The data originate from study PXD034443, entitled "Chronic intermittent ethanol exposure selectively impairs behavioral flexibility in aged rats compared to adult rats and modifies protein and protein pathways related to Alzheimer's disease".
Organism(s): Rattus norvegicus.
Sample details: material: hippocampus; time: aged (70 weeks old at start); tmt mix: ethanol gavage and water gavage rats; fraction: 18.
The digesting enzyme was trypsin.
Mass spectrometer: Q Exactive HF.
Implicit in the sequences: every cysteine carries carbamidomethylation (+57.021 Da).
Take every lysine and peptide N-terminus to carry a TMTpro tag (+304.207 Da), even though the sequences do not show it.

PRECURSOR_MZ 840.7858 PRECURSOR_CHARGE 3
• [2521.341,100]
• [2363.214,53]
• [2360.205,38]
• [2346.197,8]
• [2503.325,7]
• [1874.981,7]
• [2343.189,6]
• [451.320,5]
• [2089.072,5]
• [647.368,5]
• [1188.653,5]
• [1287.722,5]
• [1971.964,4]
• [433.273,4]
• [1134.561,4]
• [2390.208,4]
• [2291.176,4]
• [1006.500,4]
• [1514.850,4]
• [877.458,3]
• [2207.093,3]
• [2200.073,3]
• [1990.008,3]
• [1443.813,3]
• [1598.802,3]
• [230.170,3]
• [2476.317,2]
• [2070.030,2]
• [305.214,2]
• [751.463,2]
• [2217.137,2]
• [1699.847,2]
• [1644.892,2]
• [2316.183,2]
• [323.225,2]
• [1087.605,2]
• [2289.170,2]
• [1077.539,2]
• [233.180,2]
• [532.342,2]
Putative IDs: unidentified
Neutral mass: 2519.336 Da